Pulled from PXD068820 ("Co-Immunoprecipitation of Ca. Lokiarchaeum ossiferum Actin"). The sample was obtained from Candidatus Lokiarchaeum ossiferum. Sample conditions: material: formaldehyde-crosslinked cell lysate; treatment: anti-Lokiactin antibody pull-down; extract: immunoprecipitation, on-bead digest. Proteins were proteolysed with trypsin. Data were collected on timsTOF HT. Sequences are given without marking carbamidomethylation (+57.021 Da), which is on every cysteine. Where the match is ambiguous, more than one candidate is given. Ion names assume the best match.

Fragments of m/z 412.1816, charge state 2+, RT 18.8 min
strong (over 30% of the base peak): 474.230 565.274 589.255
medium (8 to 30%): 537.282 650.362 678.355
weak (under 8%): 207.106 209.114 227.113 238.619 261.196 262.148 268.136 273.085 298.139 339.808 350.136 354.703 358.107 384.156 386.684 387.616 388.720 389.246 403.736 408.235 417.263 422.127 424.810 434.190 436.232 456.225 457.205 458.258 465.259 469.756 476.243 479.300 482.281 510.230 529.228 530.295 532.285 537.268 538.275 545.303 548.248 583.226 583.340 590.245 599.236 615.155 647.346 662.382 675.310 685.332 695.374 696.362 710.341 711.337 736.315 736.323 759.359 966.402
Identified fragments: y2 at 262.148 | y4 at 474.230 | y5 at 589.255 | y6 at 736.323 | b3 at 350.136 | y4-18 at 456.225 | y4-17 at 457.205
Best candidate: SFDPDSR (98%)
Error: -2.6 ppm
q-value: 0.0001
From protein: ADP-L-glycero-D-manno-heptose-6-epimerase (NEF87_004327, A0ABY6HYU7)
Location: 266-272